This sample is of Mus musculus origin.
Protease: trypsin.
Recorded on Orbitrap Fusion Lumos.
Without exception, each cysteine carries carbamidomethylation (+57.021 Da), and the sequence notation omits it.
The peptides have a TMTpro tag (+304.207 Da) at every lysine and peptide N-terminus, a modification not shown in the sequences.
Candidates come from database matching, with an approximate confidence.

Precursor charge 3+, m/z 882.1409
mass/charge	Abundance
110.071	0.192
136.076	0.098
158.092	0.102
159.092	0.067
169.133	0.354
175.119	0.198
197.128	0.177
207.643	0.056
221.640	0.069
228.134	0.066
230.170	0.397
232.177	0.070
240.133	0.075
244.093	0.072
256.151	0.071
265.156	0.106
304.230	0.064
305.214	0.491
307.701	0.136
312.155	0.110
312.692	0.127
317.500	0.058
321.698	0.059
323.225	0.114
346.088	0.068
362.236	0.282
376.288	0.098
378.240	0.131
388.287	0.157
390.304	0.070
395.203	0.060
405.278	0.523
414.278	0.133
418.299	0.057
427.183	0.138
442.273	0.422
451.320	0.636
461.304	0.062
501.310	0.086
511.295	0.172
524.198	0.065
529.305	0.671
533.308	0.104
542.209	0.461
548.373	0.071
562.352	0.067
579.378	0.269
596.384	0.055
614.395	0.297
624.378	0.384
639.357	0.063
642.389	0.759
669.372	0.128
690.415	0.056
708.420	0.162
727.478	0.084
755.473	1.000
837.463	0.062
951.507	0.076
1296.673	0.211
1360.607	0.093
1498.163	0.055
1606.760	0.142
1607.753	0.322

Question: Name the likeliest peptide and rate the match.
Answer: {"HSILPVDDDINGLNEEQK": "secure"}

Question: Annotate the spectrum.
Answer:
110.071,imm(H)
169.133,int PV-CO
197.128,int PV
221.640,b1++
228.134,int IN
244.093,int NE
256.151,b2-H2O++
265.156,b2++
305.214,whole tag
312.155,int PVD
312.692,b3-H2O++
321.698,b3++
346.088,int DDD
378.240,b4++
414.278,a1+
427.183,int PVDD
442.273,b1+
451.320,y1+
501.310,a2+
511.295,b2-H2O+
529.305,b2+
542.209,int PVDDD
562.352,y2-NH3+
579.378,y2+
614.395,a3+
624.378,b3-H2O+
642.389,b3+
690.415,y3-H2O+
708.420,y3+
727.478,a4+
755.473,b4+
837.463,y4+
951.507,y5+
1296.673,b9+

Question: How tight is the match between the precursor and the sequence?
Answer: Error in ppm: +0.3 (calculated m/z 882.1406).